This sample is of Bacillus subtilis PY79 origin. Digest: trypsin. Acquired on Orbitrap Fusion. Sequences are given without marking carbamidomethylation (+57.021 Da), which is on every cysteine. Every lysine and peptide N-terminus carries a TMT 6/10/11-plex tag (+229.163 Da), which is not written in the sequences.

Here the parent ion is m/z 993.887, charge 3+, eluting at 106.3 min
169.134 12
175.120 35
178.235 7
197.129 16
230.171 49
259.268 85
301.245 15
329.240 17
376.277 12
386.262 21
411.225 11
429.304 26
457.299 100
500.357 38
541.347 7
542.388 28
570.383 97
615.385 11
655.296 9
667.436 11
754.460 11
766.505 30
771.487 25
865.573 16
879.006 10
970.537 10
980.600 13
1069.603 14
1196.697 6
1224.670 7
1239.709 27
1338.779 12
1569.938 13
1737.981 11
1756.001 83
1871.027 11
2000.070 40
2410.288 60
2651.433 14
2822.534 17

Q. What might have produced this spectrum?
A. VGAIPVVDEDGETLVGIVTDRDLVLR
P(correct): 99%
Other candidates: none in contention

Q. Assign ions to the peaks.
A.
169.13: int(PV-28)
175.12: y1
197.13: int(PV)
230.17: cleaved tag
301.25: a1
329.24: b1
386.26: b2
411.23: int(PVVD)
429.30: a3
457.30: b3
500.36: y4
542.39: a4
570.38: b4
615.39: y5
655.30: int(PVVDED)
667.44: b5
754.46: y6-17
766.51: b6
771.49: y6
865.57: b7
970.54: y8-17
980.60: b8
1069.60: y9-17
1224.67: b10
1239.71: y11-17
1338.78: y12-17
1569.94: y14
1737.98: y16-18
1756.00: y16
1871.03: y17
2000.07: y18
2410.29: y22
2651.43: y25

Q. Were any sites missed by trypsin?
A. Cleavage did not occur after R21; the total is 1.